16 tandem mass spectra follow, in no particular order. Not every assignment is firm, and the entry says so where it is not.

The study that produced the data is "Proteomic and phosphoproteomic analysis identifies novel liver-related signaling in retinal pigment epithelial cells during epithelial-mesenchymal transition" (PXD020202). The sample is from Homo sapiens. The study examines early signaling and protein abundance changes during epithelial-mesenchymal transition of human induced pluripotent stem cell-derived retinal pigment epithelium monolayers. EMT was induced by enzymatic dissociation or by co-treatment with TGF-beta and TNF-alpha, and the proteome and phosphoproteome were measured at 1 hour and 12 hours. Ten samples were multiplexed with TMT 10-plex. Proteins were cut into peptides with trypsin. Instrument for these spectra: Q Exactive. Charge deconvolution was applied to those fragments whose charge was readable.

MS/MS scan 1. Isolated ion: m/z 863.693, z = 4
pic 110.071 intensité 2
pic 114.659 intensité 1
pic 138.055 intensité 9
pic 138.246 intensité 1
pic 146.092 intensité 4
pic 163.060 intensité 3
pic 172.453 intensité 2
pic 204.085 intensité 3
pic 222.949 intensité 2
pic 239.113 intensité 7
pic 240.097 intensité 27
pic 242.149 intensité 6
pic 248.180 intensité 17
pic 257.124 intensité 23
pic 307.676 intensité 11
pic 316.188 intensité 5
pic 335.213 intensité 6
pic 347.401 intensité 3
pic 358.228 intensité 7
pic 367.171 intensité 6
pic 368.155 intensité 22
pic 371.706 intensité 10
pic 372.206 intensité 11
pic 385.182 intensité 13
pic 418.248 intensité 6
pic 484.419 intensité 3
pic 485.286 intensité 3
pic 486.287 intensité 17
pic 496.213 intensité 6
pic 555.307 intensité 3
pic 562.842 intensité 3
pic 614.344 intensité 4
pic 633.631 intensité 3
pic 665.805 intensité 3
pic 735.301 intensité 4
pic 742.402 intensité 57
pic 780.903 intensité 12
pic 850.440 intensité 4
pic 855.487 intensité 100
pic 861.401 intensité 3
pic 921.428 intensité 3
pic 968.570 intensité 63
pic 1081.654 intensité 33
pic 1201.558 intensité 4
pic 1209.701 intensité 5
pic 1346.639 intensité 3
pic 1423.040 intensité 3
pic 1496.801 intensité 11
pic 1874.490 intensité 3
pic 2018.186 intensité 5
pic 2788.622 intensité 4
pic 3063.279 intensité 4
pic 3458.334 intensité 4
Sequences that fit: unidentified

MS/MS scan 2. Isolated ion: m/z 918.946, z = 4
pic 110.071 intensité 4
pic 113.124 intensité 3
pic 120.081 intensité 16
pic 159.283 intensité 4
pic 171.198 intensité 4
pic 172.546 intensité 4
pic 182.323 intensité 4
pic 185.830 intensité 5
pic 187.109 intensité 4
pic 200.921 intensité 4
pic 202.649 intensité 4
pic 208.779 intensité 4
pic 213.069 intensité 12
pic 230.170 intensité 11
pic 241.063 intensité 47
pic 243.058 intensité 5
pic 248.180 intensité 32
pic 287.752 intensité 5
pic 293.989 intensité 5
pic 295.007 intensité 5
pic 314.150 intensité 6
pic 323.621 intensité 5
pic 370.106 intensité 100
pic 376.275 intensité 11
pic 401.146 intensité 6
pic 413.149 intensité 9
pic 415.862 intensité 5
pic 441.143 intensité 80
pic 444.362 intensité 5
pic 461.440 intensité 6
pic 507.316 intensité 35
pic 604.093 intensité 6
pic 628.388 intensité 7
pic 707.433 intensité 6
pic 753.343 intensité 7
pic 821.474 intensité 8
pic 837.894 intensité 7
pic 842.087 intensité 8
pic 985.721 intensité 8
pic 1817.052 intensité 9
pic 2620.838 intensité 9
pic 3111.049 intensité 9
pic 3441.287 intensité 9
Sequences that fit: none found

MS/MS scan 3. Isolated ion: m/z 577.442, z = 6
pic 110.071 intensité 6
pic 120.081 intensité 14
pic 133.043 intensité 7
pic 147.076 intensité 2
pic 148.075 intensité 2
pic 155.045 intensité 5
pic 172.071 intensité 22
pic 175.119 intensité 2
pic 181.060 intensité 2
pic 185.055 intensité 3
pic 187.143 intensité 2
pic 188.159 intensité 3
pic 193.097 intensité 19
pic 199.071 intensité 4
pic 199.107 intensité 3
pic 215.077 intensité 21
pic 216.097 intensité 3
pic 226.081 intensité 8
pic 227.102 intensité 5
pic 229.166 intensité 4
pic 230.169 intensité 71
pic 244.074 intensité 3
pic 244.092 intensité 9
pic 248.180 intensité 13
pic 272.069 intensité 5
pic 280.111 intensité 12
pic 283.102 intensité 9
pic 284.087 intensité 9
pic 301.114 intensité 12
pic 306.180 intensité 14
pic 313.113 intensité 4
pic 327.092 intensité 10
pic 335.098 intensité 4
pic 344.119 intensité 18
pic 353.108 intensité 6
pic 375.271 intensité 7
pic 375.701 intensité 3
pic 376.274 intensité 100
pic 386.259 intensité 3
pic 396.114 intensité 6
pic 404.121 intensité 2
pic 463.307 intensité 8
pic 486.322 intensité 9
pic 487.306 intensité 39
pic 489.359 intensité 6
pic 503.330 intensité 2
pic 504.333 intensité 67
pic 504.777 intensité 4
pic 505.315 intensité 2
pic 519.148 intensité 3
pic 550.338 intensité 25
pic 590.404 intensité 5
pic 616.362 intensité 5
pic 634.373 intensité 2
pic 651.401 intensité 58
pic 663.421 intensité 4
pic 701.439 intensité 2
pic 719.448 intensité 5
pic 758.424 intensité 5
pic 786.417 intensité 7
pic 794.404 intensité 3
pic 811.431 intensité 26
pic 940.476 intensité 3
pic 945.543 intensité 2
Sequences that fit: no reliable match

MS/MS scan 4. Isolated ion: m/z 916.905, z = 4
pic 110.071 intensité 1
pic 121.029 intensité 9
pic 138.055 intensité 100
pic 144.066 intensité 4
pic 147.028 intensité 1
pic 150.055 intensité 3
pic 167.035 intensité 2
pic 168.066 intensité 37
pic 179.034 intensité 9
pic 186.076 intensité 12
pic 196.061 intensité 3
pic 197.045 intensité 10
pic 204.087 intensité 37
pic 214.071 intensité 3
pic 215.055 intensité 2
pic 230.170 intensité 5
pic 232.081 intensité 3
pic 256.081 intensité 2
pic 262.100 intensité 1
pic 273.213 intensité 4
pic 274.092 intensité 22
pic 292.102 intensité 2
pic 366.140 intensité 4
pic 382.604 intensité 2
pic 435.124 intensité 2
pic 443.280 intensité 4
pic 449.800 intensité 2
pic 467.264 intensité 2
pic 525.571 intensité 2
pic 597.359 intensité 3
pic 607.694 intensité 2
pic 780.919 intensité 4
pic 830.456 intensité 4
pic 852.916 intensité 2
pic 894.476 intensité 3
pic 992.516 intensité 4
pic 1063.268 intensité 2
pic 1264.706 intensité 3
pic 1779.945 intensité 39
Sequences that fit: not identified

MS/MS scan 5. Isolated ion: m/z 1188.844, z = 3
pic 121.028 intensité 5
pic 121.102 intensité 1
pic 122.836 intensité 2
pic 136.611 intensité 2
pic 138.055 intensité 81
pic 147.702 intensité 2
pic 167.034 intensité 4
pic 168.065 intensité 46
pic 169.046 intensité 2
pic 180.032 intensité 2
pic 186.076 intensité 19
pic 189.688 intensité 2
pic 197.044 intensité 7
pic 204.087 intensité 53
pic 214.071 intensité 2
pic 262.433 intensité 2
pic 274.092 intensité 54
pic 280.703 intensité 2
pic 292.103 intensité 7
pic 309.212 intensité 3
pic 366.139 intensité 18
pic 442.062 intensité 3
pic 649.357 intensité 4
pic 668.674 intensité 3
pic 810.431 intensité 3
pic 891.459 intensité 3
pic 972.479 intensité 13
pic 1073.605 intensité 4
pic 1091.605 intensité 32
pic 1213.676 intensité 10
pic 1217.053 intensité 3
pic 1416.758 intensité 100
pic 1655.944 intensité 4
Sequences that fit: unassigned

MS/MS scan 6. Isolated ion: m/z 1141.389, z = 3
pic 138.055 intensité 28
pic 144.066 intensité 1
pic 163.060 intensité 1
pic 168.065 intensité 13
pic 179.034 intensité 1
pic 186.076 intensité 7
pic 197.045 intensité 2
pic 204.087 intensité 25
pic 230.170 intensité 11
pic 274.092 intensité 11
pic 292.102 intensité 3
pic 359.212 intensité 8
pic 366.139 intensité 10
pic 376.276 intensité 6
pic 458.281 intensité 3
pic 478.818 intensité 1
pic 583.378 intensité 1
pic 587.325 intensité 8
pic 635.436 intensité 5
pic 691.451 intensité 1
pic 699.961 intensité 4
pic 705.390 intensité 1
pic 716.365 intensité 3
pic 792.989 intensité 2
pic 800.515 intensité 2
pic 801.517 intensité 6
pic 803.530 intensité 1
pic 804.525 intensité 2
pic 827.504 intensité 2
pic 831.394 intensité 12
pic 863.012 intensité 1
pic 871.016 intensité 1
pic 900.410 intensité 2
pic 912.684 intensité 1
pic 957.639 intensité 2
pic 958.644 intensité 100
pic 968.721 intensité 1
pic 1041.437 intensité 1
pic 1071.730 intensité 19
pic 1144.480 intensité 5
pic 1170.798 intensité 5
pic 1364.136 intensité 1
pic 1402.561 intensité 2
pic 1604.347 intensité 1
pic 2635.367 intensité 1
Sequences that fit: no reliable match

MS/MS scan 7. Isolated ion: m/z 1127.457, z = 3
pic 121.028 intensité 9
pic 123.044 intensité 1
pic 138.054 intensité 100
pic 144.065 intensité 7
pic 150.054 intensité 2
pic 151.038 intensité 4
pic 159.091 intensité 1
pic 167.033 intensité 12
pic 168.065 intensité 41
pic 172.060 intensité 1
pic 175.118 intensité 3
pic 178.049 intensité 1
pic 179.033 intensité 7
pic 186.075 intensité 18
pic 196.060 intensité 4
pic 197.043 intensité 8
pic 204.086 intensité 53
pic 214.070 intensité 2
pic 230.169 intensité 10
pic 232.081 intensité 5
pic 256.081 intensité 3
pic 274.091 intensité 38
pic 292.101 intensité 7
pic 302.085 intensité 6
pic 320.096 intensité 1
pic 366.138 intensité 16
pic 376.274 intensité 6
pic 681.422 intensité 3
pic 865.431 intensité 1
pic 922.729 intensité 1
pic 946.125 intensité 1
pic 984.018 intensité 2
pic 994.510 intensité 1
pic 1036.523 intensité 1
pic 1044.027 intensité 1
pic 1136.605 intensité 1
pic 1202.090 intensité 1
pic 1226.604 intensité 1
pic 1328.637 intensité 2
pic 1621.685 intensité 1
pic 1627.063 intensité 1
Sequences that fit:
- [Acetyl]-MTNS[Phospho]SSTSTSSTTGGSLLLLC[Carbamidomethyl]EEEES[Phospho]WAGR 10%
- [Acetyl]-MTNSS[Phospho]STSTSSTTGGSLLLLC[Carbamidomethyl]EEEES[Phospho]WAGR 10%
- [Acetyl]-MT[Phospho]NSSSTSTSSTTGGSLLLLC[Carbamidomethyl]EEEES[Phospho]WAGR 5%
- [Acetyl]-MTNSSS[Phospho]TSTSSTTGGSLLLLC[Carbamidomethyl]EEEES[Phospho]WAGR 5%
Too few site-determining ions to place the modification firmly.
Peak annotations, taking the likeliest candidate: [(159.09, "imm W"), (175.12, "y1")]

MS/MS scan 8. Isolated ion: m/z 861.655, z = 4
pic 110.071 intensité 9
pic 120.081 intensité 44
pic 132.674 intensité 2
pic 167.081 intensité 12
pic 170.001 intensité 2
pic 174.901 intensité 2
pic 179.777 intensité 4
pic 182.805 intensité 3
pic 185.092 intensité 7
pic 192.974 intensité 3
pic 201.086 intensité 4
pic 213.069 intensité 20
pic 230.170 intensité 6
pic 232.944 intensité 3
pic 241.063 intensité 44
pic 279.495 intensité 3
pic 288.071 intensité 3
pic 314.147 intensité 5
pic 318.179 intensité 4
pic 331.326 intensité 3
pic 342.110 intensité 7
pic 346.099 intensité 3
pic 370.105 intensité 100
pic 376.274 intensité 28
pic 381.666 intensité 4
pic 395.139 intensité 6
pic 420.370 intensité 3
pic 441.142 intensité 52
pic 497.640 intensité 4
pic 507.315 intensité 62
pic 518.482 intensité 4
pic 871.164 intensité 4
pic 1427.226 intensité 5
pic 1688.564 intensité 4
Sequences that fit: no peptide assigned

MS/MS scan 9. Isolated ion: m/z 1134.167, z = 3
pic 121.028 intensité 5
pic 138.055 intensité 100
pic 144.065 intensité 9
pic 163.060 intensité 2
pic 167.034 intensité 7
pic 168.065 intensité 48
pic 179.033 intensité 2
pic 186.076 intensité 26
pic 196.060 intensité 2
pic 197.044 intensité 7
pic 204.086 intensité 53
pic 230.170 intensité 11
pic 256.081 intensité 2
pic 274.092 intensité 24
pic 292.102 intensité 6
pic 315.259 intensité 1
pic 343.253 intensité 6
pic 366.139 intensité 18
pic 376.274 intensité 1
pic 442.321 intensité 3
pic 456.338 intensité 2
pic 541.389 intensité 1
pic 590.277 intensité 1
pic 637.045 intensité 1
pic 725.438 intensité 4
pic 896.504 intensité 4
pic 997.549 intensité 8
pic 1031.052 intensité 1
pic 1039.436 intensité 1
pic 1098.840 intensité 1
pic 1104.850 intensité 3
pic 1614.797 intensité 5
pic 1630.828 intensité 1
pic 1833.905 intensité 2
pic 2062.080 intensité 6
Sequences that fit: not identified

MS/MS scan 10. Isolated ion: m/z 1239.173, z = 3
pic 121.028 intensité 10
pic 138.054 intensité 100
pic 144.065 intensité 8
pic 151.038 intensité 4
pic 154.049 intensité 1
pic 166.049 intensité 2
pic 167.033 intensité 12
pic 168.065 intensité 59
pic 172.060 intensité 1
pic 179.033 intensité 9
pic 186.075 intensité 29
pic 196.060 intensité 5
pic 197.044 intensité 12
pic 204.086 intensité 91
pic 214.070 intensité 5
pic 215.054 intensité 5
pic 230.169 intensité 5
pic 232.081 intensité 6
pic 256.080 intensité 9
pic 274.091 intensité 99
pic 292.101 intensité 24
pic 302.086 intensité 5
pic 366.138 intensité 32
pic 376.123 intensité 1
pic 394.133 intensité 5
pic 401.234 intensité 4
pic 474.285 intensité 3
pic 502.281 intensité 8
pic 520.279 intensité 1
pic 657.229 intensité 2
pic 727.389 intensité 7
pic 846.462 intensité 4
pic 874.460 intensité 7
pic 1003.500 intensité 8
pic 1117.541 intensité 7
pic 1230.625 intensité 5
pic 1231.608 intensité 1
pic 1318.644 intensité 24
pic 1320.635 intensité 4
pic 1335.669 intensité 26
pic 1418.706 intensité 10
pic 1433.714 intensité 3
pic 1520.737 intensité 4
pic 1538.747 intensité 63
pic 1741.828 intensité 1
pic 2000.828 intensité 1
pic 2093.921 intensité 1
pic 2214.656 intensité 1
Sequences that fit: no confident match

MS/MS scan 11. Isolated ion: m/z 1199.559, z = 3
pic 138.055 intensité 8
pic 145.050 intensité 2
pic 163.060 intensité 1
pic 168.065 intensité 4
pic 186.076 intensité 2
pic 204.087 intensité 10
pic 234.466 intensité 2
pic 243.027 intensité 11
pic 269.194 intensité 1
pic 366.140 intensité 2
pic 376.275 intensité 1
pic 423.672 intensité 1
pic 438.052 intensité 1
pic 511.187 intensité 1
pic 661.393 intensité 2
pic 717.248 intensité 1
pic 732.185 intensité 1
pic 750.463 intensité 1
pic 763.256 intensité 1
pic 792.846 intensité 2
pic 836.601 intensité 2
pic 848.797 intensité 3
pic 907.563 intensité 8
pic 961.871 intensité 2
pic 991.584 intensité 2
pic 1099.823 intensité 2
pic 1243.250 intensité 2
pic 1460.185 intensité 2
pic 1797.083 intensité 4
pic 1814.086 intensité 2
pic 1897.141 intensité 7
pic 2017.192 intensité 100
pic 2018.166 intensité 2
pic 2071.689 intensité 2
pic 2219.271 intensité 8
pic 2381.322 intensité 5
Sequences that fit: none found

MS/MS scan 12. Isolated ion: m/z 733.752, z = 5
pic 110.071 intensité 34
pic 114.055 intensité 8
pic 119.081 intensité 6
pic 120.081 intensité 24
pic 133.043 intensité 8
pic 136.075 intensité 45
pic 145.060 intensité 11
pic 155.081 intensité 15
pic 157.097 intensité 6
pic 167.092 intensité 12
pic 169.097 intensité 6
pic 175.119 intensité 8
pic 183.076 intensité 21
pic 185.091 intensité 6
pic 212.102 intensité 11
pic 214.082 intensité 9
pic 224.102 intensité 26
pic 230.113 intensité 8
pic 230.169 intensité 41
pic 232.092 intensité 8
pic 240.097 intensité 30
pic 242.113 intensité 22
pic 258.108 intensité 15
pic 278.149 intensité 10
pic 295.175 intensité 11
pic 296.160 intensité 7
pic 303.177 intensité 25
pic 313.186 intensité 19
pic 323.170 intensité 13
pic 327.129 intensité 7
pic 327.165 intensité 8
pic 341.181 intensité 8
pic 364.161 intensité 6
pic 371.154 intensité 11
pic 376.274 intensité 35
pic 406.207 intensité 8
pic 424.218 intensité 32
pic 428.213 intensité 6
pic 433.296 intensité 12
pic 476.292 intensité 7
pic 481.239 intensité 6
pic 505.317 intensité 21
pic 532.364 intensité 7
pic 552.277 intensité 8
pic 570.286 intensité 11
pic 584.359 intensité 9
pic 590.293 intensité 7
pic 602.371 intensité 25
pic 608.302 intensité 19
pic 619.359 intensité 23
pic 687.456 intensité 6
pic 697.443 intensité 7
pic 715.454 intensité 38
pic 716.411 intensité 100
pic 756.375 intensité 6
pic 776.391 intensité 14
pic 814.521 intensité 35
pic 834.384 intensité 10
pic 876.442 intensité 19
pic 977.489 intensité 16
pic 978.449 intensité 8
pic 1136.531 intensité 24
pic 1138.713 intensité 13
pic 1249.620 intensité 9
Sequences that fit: none found

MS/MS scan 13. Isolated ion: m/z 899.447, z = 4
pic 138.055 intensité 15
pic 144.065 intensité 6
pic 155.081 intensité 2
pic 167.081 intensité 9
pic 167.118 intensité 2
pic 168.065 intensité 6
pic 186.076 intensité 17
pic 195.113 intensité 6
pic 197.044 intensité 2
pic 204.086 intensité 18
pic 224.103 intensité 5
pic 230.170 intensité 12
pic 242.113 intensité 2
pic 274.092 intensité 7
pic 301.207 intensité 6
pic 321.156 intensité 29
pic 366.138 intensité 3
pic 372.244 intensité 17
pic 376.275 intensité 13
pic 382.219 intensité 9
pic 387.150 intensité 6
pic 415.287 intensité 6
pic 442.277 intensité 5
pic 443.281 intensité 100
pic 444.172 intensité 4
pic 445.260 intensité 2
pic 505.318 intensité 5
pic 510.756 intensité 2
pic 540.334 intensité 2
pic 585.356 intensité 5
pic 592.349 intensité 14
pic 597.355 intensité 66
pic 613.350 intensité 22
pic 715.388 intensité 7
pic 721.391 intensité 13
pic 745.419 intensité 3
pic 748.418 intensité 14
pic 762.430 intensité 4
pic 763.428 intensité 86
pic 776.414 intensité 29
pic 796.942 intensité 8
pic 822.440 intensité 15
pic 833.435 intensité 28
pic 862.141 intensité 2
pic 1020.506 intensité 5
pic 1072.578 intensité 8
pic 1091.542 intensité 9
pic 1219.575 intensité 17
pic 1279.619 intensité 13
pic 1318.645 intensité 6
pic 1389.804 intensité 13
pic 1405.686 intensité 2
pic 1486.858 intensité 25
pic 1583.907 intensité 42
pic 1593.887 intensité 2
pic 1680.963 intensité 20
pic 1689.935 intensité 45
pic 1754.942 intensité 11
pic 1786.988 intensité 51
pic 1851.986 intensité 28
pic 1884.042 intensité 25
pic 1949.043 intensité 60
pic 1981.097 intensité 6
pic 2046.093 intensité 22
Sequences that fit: not identified

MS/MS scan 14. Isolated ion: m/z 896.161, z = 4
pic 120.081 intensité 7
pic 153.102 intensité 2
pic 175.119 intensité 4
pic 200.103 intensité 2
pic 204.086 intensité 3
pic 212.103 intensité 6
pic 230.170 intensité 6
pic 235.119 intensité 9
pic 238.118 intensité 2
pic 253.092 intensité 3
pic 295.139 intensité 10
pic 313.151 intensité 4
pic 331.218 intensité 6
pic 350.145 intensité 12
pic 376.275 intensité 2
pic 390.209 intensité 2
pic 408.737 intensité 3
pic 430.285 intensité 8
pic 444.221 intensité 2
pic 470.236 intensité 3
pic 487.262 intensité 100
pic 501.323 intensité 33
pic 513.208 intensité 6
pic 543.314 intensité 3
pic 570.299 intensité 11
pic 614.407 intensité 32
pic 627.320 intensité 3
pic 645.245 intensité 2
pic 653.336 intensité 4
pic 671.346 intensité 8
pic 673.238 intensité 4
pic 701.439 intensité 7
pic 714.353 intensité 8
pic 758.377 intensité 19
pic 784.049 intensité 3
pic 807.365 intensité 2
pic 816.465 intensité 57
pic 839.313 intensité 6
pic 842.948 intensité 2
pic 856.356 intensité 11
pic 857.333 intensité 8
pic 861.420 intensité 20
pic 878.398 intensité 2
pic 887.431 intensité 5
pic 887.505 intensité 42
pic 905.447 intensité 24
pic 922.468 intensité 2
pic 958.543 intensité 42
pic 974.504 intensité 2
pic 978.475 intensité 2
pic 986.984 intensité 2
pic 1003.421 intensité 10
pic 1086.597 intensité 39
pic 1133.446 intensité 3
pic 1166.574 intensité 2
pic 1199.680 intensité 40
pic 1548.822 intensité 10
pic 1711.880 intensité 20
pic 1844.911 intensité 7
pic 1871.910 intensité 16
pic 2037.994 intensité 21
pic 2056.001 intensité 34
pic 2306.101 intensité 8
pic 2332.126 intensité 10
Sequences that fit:
- [TMT6plex]-TVAISDAAQLPHDYC[Carbamidomethyl]TT[Phospho]PGGTLFSTT[Phospho]PGGTR 75%
- [TMT6plex]-TVAISDAAQLPHDYC[Carbamidomethyl]TTPGGT[Phospho]LFSTT[Phospho]PGGTR 15%
Too few site-determining ions to place the modification firmly.
Peak annotations, taking the likeliest candidate: [(120.08, "imm F"), (175.12, "y1"), (200.10, "AQ internal"), (212.10, "PGG internal"), (230.17, "tag ion"), (235.12, "PH internal"), (253.09, "HD internal"), (313.15, "PGGT internal"), (331.22, "b1"), (350.15, "PHD internal"), (390.21, "y4"), (430.29, "b2"), (470.24, "y5-NH3"), (487.26, "y5"), (501.32, "b3"), (513.21, "PHDY internal"), (570.30, "y6-H3PO4"), (614.41, "b4"), (671.35, "y7-H3PO4"), (673.24, "PHDYC[Carbamidomethyl] internal"), (701.44, "b5"), (758.38, "y8-H3PO4"), (816.47, "b6"), (856.36, "y8"), (887.51, "b7"), (905.45, "y9-H3PO4"), (958.54, "b8"), (978.48, "b16-NH3(2+)"), (986.98, "b16(2+)"), (1003.42, "y9"), (1086.60, "b9"), (1199.68, "b10"), (1548.82, "b13"), (1711.88, "b14"), (1871.91, "b15"), (2056.00, "b17-H3PO4")]

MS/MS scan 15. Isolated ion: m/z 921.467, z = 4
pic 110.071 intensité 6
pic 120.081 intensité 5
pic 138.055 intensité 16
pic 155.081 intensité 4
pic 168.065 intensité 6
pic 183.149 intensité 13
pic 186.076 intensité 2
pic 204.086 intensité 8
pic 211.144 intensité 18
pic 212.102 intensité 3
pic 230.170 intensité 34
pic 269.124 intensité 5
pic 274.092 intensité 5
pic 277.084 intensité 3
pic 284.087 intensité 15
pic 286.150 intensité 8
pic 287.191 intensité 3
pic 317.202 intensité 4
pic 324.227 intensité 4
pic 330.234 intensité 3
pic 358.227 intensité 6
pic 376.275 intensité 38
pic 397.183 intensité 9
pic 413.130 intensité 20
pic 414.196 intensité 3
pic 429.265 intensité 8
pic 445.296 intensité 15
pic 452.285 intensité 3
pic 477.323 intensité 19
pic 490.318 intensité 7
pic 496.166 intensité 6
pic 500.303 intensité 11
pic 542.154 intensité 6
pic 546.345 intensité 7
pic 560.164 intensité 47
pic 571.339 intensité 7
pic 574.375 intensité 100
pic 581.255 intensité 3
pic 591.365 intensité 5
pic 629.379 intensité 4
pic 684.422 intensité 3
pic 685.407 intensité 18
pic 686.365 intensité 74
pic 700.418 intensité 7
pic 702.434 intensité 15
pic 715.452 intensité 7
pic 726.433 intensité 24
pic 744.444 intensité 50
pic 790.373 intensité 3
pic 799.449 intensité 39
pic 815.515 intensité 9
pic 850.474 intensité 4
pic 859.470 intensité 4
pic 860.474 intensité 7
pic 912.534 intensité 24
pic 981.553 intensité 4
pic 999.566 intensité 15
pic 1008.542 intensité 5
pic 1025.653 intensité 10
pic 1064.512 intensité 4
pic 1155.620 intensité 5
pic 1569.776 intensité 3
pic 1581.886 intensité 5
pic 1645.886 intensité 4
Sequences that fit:
- [TMT6plex]-GAAAADLLSSS[Phospho]PESQHGGTQSPGGGQPLLQPTK[TMT6plex] 50%
- [TMT6plex]-GAAAADLLSSSPESQHGGTQS[Phospho]PGGGQPLLQPTK[TMT6plex] 35%
- [TMT6plex]-GAAAADLLSS[Phospho]SPESQHGGTQSPGGGQPLLQPTK[TMT6plex] 5%
- [TMT6plex]-GAAAADLLSSSPES[Phospho]QHGGTQSPGGGQPLLQPTK[TMT6plex] 5%
Too few site-determining ions to place the modification firmly.
Peak annotations, taking the likeliest candidate: [(110.07, "imm H"), (155.08, "PG internal"), (183.15, "PL-CO internal"), (211.14, "PL internal"), (212.10, "PGG internal"), (230.17, "tag ion"), (269.12, "PGGG internal"), (287.19, "b1"), (324.23, "PLL internal"), (330.23, "a2"), (358.23, "b2"), (376.28, "y1"), (397.18, "PGGGQ internal"), (414.20, "TQSP internal"), (429.27, "b3"), (452.29, "QPLL internal"), (477.32, "y2"), (500.30, "b4"), (571.34, "b5"), (574.38, "y3"), (684.42, "y4-H2O"), (685.41, "y4-NH3"), (686.37, "b6"), (702.43, "y4"), (799.45, "b7"), (815.52, "y5"), (860.47, "y15-H2O(2+)"), (912.53, "b8"), (981.55, "b9-H2O"), (999.57, "b9"), (1025.65, "y7"), (1155.62, "b11-H3PO4")]

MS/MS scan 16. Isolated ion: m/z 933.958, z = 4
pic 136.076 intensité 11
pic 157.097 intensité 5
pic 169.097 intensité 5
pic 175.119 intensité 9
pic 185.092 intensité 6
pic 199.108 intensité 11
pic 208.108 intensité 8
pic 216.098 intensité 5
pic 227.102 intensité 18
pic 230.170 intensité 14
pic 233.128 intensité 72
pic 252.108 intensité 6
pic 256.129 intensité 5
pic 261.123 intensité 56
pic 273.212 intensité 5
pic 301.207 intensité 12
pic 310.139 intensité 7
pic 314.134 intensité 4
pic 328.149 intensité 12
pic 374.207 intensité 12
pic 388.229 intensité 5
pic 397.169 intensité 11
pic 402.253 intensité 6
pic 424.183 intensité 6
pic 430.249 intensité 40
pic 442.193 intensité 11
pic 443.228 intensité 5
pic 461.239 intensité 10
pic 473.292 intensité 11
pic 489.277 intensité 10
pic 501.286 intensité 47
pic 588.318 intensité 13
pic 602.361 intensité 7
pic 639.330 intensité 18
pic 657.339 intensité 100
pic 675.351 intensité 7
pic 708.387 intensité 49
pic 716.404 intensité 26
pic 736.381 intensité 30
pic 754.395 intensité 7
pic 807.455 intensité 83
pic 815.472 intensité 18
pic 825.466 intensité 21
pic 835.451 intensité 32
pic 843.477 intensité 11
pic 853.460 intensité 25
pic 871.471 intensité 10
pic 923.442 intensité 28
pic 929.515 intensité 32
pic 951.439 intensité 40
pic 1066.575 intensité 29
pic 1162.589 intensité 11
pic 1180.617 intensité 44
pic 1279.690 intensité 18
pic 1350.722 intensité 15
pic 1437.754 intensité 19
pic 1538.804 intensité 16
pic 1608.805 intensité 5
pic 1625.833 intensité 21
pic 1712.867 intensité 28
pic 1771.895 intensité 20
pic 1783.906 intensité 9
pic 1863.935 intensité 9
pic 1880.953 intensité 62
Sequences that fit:
- [TMT6plex]-AEASS[Phospho]PVPYLSPETNPASSTSAVNHNVNLTNVR 95%
Calculated monoisotopic mass: 3731.7995 Da
Peak annotations: [(136.08, "imm Y"), (157.10, "SP-CO internal"), (169.10, "PA internal"), (175.12, "y1"), (185.09, "SP internal"), (199.11, "PE-CO internal"), (216.10, "TN internal"), (227.10, "PE internal"), (230.17, "tag ion"), (233.13, "PY-CO internal"), (252.11, "NH internal"), (256.13, "PAS internal"), (261.12, "PY internal"), (273.21, "a1"), (301.21, "b1"), (310.14, "PET-H2O internal"), (314.13, "SPE internal"), (328.15, "PET internal"), (374.21, "PYL internal"), (388.23, "y3"), (402.25, "a2"), (430.25, "b2"), (442.19, "PETN internal"), (461.24, "PYLS internal"), (473.29, "a3"), (489.28, "y4"), (501.29, "b3"), (588.32, "b4"), (602.36, "y5"), (657.34, "b5-H3PO4"), (716.40, "y6"), (754.40, "b6-H3PO4"), (815.47, "y7"), (853.46, "b7-H3PO4"), (923.44, "a7"), (929.52, "y8"), (951.44, "b7"), (1066.58, "y9"), (1180.62, "y10"), (1279.69, "y11"), (1350.72, "y12"), (1437.75, "y13"), (1538.80, "y14"), (1608.81, "y15-NH3"), (1625.83, "y15"), (1712.87, "y16"), (1783.91, "y17"), (1863.94, "y18-NH3"), (1880.95, "y18")]